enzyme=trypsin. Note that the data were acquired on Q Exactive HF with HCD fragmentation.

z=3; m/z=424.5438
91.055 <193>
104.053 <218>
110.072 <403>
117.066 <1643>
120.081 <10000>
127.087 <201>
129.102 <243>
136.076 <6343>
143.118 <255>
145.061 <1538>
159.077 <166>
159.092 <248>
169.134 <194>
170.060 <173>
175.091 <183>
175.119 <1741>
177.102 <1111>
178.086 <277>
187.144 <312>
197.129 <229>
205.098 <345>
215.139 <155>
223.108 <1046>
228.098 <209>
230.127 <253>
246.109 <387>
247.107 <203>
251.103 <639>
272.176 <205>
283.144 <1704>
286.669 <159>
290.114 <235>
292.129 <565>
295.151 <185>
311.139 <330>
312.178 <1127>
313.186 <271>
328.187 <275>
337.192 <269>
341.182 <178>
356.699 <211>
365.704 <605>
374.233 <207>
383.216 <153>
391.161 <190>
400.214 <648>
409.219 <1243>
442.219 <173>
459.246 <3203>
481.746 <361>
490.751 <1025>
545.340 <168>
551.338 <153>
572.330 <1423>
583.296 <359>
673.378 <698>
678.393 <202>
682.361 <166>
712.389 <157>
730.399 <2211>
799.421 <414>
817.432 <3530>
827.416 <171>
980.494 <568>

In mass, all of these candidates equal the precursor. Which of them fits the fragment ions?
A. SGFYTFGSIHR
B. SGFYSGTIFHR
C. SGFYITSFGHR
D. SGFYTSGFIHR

SGFYSGTIFHR, listed as B. A count of matched b and y ions gives 8 for A, 16 for B, 8 for C and 10 for D.

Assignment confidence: near certain
Matched peaks: 110.072 H immonium, 117.066 a_2, 120.081 F immonium, 136.076 Y immonium, 145.061 b_2, 159.077 int(GT), 175.119 y_1, 177.102 int(GF-28), 187.144 int(TI-28), 197.129 int(TI-18), 205.098 int(GF), 215.139 int(TI), 223.108 int(YS-28), 228.098 int(SGT-18), 230.127 y_3^2+, 246.109 int(SGT), 251.103 int(YS), 283.144 int(FY-28), 286.669 y_4^2+, 292.129 b_3, 295.151 y_2-17, 311.139 int(FY), 312.178 y_2, 328.187 y_5-18^2+, 337.192 y_5^2+, 356.699 y_6-18^2+, 365.704 y_6^2+, 400.214 y_7-18^2+, 409.219 y_7^2+, 442.219 y_3-17, 459.246 y_3, 481.746 y_8-18^2+, 490.751 y_8^2+, 572.330 y_4, 673.378 y_5, 712.389 y_6-18, 730.399 y_6, 799.421 y_7-18, 817.432 y_7, 980.494 y_8